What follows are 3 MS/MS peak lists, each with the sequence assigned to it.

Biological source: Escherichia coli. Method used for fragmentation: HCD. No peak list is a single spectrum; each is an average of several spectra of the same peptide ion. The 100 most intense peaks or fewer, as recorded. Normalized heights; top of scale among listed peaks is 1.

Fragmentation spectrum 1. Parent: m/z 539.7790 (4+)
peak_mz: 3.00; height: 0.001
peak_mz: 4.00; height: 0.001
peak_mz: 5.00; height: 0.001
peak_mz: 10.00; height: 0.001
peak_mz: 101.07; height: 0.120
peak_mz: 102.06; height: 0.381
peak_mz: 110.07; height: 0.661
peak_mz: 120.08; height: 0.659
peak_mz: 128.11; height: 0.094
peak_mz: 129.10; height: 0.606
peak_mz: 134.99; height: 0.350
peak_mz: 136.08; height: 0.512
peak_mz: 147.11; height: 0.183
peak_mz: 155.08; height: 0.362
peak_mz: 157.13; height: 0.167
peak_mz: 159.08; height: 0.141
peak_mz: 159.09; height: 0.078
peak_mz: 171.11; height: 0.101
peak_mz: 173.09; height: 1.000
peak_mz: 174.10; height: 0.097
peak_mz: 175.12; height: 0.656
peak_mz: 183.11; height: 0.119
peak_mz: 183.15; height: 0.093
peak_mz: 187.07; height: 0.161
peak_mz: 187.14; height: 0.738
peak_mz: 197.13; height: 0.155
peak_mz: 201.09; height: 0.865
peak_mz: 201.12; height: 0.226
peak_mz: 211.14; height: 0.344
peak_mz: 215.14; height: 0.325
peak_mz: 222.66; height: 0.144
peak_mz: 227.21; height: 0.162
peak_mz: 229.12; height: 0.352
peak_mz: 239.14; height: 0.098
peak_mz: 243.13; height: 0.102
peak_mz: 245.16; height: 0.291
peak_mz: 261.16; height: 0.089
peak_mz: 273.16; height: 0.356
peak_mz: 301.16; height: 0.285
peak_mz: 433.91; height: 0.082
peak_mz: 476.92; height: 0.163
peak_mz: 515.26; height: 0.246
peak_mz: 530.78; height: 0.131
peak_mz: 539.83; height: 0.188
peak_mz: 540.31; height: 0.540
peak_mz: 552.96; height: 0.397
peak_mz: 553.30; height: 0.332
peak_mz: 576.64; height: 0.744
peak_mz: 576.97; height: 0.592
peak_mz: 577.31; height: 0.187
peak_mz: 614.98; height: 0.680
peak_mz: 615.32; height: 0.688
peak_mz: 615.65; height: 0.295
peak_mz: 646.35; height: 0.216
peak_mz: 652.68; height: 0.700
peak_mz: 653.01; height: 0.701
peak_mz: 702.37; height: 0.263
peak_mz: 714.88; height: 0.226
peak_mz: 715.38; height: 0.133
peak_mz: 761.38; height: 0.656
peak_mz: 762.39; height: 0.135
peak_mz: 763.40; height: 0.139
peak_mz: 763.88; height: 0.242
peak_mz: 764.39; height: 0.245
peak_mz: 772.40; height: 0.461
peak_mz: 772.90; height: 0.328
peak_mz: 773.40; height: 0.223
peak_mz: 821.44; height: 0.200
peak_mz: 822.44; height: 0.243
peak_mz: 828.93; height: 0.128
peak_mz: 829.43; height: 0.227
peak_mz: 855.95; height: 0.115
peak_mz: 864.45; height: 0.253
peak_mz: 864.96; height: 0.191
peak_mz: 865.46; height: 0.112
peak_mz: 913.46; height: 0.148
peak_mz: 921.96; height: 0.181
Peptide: AELDALDEQIAREEELRR
Est. probability: 99%
Competing matches: nothing close
Modified residues: none | Chemical formula: C89H150N28O34 | Theoretical neutral mass: 2155.0869 Da | Cleavages seen: 10 of 17
Marked peaks: 173.09 [a2], 201.09 [b2], 576.64 [y14^3], 653.01 [y16^3 13C], 652.68 [y16^3], 615.32 [y15^3 13C], 614.98 [y15^3], 175.12 [y1], 576.97 [y14^3 13C], 772.40 [y12^2], 552.96 [y13^3], 102.06 [imm E], 229.12 [int LD], 553.30 [y13^3 13C], 772.90 [y12^2 13C], 215.14 [int EL-CO], 615.65 [y15^3 13C2], 864.45 [y14^2], 515.26 [y12^3], 764.39 [y12-NH3^2 13C], 763.88 [y12-NH3^2], 829.43 [y13^2 13C], 714.88 [y11^2], 201.12 [int LD-CO], 773.40 [y12^2 13C2], 864.96 [y14^2 13C], 577.31 [y14^3 13C2], 921.96 [y15^2], 476.92 [y11^3], 187.07 [int DA], 913.46 [b16^2], 222.66 [y3^2], 159.08 [int DA-CO], 763.40 [y12-H2O^2], 715.38 [y11^2 13C], 828.93 [y13^2], 101.07 [imm Q], 855.95 [y14-NH3^2], 865.46 [y14^2 13C2], 243.13 [int EL], 174.10 [a2 13C], 433.91 [y10^3]

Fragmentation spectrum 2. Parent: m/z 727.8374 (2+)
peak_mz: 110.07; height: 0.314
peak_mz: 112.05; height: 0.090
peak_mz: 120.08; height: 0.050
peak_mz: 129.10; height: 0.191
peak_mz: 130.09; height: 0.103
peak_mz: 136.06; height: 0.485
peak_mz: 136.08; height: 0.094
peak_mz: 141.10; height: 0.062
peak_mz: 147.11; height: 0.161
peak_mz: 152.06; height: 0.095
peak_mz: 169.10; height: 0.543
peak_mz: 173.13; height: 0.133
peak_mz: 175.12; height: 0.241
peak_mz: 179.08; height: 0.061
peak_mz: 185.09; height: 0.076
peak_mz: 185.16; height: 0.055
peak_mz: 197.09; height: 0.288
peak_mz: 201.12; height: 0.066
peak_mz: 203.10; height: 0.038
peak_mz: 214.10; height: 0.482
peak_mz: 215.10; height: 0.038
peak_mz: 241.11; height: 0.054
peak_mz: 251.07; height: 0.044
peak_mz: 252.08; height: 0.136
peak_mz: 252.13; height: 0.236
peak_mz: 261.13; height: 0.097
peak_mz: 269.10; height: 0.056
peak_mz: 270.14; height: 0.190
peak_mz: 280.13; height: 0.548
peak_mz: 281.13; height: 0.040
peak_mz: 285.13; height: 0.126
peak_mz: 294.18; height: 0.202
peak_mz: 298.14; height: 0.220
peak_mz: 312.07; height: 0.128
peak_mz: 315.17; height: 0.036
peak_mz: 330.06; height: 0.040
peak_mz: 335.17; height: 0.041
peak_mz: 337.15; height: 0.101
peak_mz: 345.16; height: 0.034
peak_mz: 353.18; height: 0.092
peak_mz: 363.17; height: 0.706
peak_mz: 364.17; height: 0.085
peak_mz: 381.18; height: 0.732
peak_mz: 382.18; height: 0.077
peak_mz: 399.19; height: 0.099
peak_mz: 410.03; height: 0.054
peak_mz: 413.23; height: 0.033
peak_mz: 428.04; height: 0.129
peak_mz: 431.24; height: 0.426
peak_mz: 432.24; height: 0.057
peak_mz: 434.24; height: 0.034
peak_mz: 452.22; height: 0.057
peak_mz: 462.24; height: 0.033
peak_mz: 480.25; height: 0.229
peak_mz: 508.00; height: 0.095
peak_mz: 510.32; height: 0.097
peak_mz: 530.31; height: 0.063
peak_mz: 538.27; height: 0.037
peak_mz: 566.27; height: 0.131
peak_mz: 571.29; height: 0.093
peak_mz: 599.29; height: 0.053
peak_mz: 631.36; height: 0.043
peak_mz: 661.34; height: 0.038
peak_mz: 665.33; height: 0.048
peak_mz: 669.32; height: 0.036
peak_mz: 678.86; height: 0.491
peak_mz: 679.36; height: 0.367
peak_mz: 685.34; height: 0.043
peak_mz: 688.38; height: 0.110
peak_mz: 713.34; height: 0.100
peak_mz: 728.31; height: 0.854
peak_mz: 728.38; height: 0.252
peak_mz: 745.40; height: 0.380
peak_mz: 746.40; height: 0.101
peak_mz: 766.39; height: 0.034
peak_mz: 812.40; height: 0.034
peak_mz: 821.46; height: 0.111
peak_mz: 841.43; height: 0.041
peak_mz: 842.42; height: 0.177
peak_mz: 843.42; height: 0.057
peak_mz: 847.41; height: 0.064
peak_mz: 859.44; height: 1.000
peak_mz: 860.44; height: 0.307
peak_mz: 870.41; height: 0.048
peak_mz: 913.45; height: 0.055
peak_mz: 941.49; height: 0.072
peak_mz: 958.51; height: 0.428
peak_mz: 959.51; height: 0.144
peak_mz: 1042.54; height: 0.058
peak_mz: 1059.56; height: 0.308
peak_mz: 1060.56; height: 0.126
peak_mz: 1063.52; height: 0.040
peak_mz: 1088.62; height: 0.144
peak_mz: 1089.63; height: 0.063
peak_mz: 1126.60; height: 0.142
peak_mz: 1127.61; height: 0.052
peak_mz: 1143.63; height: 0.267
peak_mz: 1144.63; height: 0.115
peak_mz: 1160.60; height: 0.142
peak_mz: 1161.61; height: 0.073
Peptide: AAATT[Phospho]VN[Deamidated]GGTVHFK
Est. probability: 85%
Competing matches: AAAT[Phospho]TVN[Deamidated]GGTVHFK (15%)
Modified residues: phosphorylation on T5 and deamidation on N7 | Chemical formula: C60H96N17O23P | Theoretical neutral mass: 1453.6603 Da | Cleavages seen: 8 of 13
Marked peaks (top candidate): 431.24 [y3], 745.40 [y7], 110.07 [imm H], 294.18 [y2], 129.10 [y1-H2O], 842.42 [y8-H2O], 147.11 [y1], 688.38 [y6], 130.09 [y1-NH3], 746.40 [y7 13C], 941.49 [y9-H2O], 530.31 [y4], 1042.54 [y10-H3PO4], 432.24 [y3 13C], 843.42 [y8-H2O 13C], 120.08 [imm F], 631.36 [y5], 1063.52 [b12-H3PO4], 669.32 [b8-H3PO4], 315.17 [b4], 413.23 [y3-H2O]

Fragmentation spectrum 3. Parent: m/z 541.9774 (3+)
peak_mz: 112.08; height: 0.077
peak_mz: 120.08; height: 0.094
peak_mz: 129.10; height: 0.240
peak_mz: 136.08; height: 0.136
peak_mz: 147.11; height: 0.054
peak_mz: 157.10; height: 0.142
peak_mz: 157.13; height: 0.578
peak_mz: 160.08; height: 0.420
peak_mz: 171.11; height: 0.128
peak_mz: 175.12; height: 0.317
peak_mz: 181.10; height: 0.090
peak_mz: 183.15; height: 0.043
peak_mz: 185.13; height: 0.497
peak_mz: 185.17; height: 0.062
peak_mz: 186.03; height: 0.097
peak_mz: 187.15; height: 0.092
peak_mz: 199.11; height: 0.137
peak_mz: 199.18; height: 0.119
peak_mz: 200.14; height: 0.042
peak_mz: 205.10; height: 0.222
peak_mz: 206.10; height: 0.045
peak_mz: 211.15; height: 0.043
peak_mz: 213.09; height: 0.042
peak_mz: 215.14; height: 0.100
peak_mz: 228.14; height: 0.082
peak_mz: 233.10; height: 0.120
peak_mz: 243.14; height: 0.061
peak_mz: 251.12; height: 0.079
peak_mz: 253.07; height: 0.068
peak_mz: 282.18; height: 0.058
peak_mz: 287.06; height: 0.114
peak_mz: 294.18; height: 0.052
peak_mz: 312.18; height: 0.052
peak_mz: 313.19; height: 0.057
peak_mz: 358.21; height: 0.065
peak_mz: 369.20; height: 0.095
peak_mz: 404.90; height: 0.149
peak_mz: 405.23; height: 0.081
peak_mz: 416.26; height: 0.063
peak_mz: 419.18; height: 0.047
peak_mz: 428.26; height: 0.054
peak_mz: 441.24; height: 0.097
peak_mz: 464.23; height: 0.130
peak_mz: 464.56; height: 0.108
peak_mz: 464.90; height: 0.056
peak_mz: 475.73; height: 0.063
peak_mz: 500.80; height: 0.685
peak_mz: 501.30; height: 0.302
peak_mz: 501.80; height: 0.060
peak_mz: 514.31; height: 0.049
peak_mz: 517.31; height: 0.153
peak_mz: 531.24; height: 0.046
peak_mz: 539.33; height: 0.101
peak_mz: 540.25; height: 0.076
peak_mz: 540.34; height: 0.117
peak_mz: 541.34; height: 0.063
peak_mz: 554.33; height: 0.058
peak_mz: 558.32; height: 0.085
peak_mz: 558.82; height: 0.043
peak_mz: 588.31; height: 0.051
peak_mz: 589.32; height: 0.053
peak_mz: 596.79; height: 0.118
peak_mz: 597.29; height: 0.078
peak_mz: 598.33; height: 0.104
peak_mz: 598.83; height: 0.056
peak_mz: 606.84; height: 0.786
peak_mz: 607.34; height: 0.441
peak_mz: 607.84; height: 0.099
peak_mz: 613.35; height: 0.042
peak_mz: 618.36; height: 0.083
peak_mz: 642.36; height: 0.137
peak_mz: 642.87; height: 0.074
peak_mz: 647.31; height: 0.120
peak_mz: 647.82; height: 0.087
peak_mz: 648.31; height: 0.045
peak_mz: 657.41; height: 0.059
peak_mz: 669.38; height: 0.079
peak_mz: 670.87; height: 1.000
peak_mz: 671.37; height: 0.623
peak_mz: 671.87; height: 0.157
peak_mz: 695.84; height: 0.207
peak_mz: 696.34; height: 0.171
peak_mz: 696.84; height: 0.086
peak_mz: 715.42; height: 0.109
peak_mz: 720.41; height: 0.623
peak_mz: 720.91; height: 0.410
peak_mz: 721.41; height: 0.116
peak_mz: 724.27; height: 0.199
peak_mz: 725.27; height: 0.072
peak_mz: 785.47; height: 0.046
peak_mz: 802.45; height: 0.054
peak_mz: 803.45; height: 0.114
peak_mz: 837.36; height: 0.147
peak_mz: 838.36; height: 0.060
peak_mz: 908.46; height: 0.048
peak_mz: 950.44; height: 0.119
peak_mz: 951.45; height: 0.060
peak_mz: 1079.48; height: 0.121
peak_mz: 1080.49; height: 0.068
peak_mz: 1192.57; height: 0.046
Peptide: ALVGAPDGSLIIRGER
Est. probability: 99%
Competing matches: nothing close
Modified residues: none | Chemical formula: C70H122N22O22 | Theoretical neutral mass: 1622.9104 Da | Cleavages seen: 8 of 15
Marked peaks: 670.87 [y13^2], 606.84 [y11^2], 500.80 [y9^2], 671.37 [y13^2 13C], 720.41 [y14^2], 157.13 [a2], 185.13 [b2], 607.34 [y11^2 13C], 720.91 [y14^2 13C], 175.12 [y1], 501.30 [y9^2 13C], 129.10 [int VG-CO], 671.87 [y13^2 13C2], 157.10 [int VG], 642.36 [y12^2], 721.41 [y14^2 13C2], 598.33 [y11-NH3^2], 607.84 [y11^2 13C2], 181.10 [y3^2], 558.32 [y10^2], 228.14 [int VGA], 642.87 [y12^2 13C], 501.80 [y9^2 13C2], 598.83 [y11-NH3^2 13C], 558.82 [y10^2 13C], 213.09 [int PD], 613.35 [y5-NH3]